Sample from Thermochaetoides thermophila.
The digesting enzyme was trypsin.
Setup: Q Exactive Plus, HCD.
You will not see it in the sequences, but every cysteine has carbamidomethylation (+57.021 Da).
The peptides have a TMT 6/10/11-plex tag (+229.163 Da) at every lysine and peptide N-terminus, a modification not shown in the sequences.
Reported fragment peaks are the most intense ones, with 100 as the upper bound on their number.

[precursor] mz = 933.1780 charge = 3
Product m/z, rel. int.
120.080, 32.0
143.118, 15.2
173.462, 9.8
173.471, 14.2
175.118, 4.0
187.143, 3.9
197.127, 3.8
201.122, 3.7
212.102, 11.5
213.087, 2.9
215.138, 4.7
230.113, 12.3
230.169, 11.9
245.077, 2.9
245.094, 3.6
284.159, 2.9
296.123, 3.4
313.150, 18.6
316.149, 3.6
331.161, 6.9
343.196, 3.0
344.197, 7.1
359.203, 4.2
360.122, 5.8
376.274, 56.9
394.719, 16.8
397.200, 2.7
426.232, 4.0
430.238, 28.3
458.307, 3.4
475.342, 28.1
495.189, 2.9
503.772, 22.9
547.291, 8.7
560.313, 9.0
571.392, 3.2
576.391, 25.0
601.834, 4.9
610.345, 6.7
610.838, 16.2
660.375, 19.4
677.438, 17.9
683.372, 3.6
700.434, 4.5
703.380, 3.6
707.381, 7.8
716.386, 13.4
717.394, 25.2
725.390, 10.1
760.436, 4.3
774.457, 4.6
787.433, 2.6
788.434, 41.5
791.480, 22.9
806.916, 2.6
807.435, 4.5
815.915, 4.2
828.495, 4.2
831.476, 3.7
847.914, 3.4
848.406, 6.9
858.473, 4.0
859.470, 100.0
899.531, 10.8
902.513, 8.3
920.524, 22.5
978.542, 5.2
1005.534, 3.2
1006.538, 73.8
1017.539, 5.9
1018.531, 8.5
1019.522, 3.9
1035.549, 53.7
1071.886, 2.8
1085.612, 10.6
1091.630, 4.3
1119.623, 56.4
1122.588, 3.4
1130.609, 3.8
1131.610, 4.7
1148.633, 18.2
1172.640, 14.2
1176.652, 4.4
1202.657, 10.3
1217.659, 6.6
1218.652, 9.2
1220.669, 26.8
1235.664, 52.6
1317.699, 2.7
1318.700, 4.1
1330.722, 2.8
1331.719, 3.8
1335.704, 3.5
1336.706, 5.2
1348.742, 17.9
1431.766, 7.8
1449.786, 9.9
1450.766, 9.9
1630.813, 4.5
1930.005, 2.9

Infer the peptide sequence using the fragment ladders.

A precursor at m/z 933.1780 with charge 3+ means a neutral mass of 2796.512 Da.

From a start of water plus a proton (19.018), the y ions read from the C-terminal end:
y1 376.274: +357.256 = K(+229.16)
y2 475.342: +99.068 = V
y3 576.391: +101.049 = T
y4 677.438: +101.047 = T
y5 791.480: +114.042 = N
y6 920.524: +129.044 = E
y7 1035.549: +115.025 = D
y8 1148.633: +113.084 = L/I
y9 1235.664: +87.031 = S
Final y -> MH+: 1561.86 = unidentified residues

Reading from the N-terminal end, the b series starts at a proton (1.007):
b 547.291: +546.284 = a mass that would fit M + W, after taking off the terminal +229.16
b 660.375: +113.084 = L/I
b 717.394: +57.019 = G
b 788.434: +71.040 = A
b 859.470: +71.036 = A
b 1006.538: +147.068 = F
b 1119.623: +113.085 = L/I
b 1220.669: +101.046 = T
b 1449.786: +229.117 = a mass that would fit Q + T

The complement of y 1235.664 lies 113.08 from b 1449.786: L/I

That gives <gap 546.284>LGAAFLT<gap 229.117>LSLDENTTVK; these steps do not settle the rest. L = Leu or Ile.

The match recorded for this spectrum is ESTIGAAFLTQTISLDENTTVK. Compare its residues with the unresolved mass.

The gap of 546.284 is (tmt)-EST, calculated 546.285.
The gap of 229.117 is QT, calculated 229.106.
Whole peptide: calculated 2796.516 Da, measured 2796.512.

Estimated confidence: 95%
Peak assignments: 120.080 [immonium F] | 187.143 [int. TI-CO] | 197.127 [int. TI-H2O] | 201.122 [int. IS] | 212.102 [int. TQ-H2O] | 215.138 [int. TI] | 230.113 [int. TQ] | 230.169 [whole tag] | 245.077 [int. DE] | 313.150 [int. TQT-H2O] | 316.149 [int. SLD] | 331.161 [int. TQT] | 343.196 [int. LTQ] | 376.274 [y1] | 475.342 [y2] | 547.291 [b3] | 576.391 [y3] | 660.375 [b4] | 677.438 [y4] | 717.394 [b5] | 760.436 [a6] | 774.457 [y5-NH3] | 788.434 [b6] | 791.480 [y5] | 831.476 [a7] | 859.470 [b7] | 902.513 [y6-H2O] | 920.524 [y6] | 978.542 [a8] | 1006.538 [b8] | 1017.539 [y7-H2O] | 1018.531 [y7-NH3] | 1035.549 [y7] | 1091.630 [a9] | 1119.623 [b9] | 1131.610 [y8-NH3] | 1148.633 [y8] | 1176.652 [y20^2+] | 1202.657 [b10-H2O] | 1217.659 [y9-H2O] | 1218.652 [y9-H2O isotope] | 1220.669 [b10] | 1235.664 [y9] | 1330.722 [b11-H2O] | 1331.719 [b11-H2O isotope] | 1431.766 [b12-H2O] | 1449.786 [b12]